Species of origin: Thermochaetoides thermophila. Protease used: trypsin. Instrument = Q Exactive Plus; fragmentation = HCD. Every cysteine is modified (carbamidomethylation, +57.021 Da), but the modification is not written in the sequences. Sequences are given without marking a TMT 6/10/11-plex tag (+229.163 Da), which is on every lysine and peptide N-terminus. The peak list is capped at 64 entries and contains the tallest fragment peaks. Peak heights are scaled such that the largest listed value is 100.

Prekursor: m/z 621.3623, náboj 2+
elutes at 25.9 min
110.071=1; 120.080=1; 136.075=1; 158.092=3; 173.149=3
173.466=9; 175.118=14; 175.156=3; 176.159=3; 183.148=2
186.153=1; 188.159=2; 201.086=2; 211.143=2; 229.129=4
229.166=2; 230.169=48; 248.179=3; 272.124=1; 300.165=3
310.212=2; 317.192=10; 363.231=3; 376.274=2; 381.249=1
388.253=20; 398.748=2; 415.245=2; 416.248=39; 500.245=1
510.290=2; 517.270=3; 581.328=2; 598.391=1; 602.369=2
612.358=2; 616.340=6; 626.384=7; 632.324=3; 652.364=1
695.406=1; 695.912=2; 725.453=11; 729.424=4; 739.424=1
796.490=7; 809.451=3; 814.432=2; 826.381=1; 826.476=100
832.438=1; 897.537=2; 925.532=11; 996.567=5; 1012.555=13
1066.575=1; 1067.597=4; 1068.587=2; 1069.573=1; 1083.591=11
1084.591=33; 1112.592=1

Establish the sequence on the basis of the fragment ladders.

Charge 2+ and m/z 621.3623 put the neutral mass of the precursor at 1240.710 Da.

From the C-terminus, the y series, with water plus one proton (19.018) as its origin:
y1 175.118: +156.100 = R
y3 317.192: +142.074 = maybe A + A
y5 517.270: +200.078 = a gap that could be A + E
y6 616.340: +99.070 = V
y7 729.424: +113.084 = L/I
y8 826.476: +97.052 = P
End of the y ladder to MH+: 415.24 = W with the terminal +229.16

Stepping through the b ions from the N-terminus, beginning from a proton (1.007):
b1 416.248: +415.241 = W with the terminal +229.16
b3 626.384: +210.136 = a gap that could be L/I + P
b4 725.453: +99.069 = V
b5 796.490: +71.037 = A
b6 925.532: +129.042 = E
b7 996.567: +71.035 = A
b8 1067.597: +71.030 = A
Between the last b ion and the whole peptide (MH+ - H2O): 156.11 = R

Peptide matched to the spectrum: WPIVAEAAR, computed mass 1240.713 Da. The masses do not tell L from I, so that choice is not read from the ladders.

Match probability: 0.99
Marked peaks: y8 at 826.48; intact tag at 230.17; b1 at 416.25; a1 at 388.25; y1 at 175.12; b6 at 925.53; b4 at 725.45; y3 at 317.19; b3 at 626.38; b5 at 796.49; y6 at 616.34; b7 at 996.57; y7 at 729.42; y2-NH3 at 229.13; b8 at 1067.60; y8-NH3 at 809.45; y1-NH3 at 158.09; y5 at 517.27; y3-NH3 at 300.17; PIVAE internal at 510.29; a6 at 897.54; AE internal at 201.09; PI internal at 211.14; PI-CO internal at 183.15; precursor-H2O^2+ at 612.36; PIV internal at 310.21; PIVAEA internal at 581.33; PIVA internal at 381.25; a3 at 598.39; y5-NH3 at 500.25; AEA internal at 272.12